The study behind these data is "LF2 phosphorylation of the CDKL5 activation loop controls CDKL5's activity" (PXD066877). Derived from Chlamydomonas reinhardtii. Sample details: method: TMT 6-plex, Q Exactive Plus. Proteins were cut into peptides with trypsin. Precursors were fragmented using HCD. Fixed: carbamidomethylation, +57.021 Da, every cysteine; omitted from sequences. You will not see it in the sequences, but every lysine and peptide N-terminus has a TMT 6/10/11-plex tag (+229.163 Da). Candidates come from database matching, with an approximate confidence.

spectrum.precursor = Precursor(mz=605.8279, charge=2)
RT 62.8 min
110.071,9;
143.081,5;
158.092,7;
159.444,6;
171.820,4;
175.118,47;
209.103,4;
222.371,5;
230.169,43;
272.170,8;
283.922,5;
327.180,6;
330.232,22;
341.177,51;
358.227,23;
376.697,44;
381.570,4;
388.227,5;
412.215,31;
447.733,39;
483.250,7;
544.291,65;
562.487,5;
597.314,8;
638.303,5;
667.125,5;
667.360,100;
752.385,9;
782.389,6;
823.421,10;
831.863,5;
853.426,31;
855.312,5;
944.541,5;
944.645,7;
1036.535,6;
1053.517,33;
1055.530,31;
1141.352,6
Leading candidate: QADHAAAAAR (prob. 99%)
PTMs: only the fixed ones
Calculated mass: 1209.6417 Da
Precursor error: -0.4 ppm
Intensity explained: 73%
Cleavages seen: 8 of 9
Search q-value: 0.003
Protein match: AAA+ ATPase domain-containing protein (CHLRE_02g107350v5, A0A2K3E2Q0)
Protein's organism: Chlamydomonas reinhardtii
Neutral mass: 1209.641 Da
Order not fixed by the main ion series: H4-A5
Fragment ions:
* 110.071 = immonium H
* 143.081 = internal-AA
* 158.092 = y1-NH3
* 175.118 = y1
* 209.103 = internal-HA
* 230.169 = whole tag
* 330.232 = a1
* 358.227 = b1
* 376.697 = b5++
* 388.227 = y4
* 412.215 = b6++
* 447.733 = b7++
* 483.250 = b8++
* 544.291 = b3
* 597.314 = p-NH3++
* 667.360 = y7
* 752.385 = b5
* 782.389 = y8
* 823.421 = b6
* 853.426 = y9
* 1036.535 = b9